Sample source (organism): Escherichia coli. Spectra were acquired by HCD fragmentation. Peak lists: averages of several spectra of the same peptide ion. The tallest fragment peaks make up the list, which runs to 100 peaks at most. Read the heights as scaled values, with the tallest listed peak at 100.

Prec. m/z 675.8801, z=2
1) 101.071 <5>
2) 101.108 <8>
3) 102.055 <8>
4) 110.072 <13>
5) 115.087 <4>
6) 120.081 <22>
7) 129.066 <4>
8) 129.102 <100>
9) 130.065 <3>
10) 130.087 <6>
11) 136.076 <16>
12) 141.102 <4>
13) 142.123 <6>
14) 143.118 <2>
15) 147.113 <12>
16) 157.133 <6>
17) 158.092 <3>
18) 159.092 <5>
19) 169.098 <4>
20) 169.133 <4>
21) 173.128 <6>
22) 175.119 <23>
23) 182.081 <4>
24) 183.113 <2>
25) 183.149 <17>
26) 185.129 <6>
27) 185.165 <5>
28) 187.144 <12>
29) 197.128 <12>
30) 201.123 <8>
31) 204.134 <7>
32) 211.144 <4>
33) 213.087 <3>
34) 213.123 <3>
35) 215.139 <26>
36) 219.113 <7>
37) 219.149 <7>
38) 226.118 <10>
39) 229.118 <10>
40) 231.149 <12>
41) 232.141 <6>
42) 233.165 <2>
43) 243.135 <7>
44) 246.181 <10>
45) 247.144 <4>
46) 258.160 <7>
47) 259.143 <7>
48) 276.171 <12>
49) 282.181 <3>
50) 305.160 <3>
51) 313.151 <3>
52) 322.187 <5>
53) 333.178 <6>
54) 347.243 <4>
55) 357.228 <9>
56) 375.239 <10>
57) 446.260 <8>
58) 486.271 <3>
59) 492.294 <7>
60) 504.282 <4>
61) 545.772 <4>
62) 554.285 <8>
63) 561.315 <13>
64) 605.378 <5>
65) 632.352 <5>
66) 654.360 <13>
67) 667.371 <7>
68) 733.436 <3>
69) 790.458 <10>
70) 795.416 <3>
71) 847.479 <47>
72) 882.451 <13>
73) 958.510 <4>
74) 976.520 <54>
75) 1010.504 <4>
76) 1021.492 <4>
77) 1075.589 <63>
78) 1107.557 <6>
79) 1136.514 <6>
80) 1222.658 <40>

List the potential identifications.
- KFVEGGQLGIFR, 0.99

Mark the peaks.
mz,ion
1075.589,y10
976.520,y9
847.479,y8
1222.658,y11
175.119,y1
120.081,imm. F
276.171,b2
375.239,b3
229.118,int. VE
790.458,y7
357.228,b3-H2O
201.123,int. VE-CO
101.108,a1
102.055,imm. E
219.149,int. FV-CO
667.371,p-NH3++
492.294,y4
258.160,b2-H2O
259.143,b2-NH3
605.378,y5
322.187,y2
101.071,imm. Q
504.282,b4
247.144,int. FV
347.243,a3
958.510,y9-H2O
733.436,y6
158.092,y1-NH3
486.271,b4-H2O
305.160,y2-NH3

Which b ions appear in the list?
b2, b3 and b4.

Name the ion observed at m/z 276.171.
Assignment for m/z 276.171: b2, i.e. the first 2 residues (KF), charge 1+.

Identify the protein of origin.
Hydrogenase-1 large chain (hyaB, P0ACD8), residues 172 to 183.

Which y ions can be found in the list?
y1, y2, y4, y5, y6, y7, y8, y9, y10 and y11.